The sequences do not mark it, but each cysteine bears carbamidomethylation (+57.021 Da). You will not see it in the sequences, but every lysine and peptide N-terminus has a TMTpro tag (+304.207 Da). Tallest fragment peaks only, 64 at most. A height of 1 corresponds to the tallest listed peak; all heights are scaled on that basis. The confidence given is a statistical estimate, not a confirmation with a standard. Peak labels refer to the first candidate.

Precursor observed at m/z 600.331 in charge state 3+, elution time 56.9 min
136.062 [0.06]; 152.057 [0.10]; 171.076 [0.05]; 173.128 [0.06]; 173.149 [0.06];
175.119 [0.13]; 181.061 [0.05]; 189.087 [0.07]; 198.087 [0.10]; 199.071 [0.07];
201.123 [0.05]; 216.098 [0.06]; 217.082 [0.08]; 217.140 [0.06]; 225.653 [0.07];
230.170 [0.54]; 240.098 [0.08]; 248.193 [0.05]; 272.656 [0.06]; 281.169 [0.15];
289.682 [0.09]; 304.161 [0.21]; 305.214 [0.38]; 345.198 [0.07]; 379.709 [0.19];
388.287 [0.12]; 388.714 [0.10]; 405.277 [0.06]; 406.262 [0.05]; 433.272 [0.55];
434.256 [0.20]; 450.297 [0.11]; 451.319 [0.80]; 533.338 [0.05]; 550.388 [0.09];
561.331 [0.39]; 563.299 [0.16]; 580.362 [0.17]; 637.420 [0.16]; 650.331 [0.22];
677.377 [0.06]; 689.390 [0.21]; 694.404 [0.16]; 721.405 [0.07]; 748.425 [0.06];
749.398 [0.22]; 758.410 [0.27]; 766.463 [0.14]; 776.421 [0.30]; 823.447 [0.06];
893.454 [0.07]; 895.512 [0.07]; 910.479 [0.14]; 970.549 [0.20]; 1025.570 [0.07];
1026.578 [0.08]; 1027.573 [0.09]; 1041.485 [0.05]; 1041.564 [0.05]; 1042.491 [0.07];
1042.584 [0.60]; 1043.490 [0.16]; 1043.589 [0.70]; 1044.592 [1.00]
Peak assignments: {"intact tag": 305.214, "a1": 405.277, "b1": 433.272, "y1": 451.319, "a2": 533.338, "b2": 561.331, "y2": 580.362, "y3-NH3": 677.377, "b3": 689.390, "y3": 694.404, "a4": 748.425, "b4-H2O": 758.410, "b4": 776.421, "y4": 823.447, "y5-NH3": 893.454, "y5": 910.479}
Interpretation: QQQSISENEK - secure
Molecular formula: C63[13C]14H129N17[15N]4O27
Calculated monoisotopic mass: 1797.9718 Da
Explained intensity: 34%
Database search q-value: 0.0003
Observed mass: 1797.971 Da
Order not shown by the fragments: none

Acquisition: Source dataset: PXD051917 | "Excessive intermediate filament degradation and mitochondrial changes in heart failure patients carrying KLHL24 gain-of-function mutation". The sample under study is from Homo sapiens. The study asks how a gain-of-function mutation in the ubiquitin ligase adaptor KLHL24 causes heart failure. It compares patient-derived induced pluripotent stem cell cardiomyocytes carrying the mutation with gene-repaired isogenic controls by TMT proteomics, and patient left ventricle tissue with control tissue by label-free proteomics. Digested with trypsin. Precursors were fragmented using HCD; instrument: Orbitrap Exploris 480.